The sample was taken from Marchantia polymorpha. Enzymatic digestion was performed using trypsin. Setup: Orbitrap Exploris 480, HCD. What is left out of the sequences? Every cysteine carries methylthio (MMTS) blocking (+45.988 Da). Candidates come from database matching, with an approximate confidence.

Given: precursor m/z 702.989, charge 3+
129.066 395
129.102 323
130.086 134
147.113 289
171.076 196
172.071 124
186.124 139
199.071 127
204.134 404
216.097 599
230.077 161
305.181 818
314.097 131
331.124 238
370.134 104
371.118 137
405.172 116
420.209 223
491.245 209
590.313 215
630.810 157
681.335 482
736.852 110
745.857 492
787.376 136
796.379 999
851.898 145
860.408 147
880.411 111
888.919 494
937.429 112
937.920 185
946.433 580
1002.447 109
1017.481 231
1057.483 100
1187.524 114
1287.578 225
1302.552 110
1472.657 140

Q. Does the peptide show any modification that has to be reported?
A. The answer is no.

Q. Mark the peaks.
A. y1 = 147.113, y2 = 204.134, y3 = 305.181, y4 = 420.209, y5 = 491.245, y6 = 590.313, y10 = 1017.481, y12^2 = 630.810, y13^2 = 681.335, y14^2 = 745.857, y15^2 = 796.379, y16^2 = 860.408, y17^2 = 888.919, y18^2 = 946.433, b2 = 216.097, b3 = 331.124, b11 = 1187.524, y1-H2O = 129.102, y1-NH3 = 130.086, y2-H2O = 186.124, y14-H2O^2 = 736.852, y15-H2O^2 = 787.376, y16-NH3^2 = 851.898, y17-NH3^2 = 880.411, y18-H2O^2 = 937.429, y18-NH3^2 = 937.920, b2-NH3 = 199.071, b3-NH3 = 314.097, b4-H2O = 370.134, b4-NH3 = 371.118, int. ND = 230.077

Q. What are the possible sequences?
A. TNDGQTETSRPQSDVADTGK
Estimated confidence: near certain

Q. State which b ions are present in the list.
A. b2, b3 and b11.

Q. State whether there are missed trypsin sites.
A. No, none.

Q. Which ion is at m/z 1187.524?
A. m/z 1187.524 = b11; the first 11 residues (TNDGQTETSRP), charge 1+.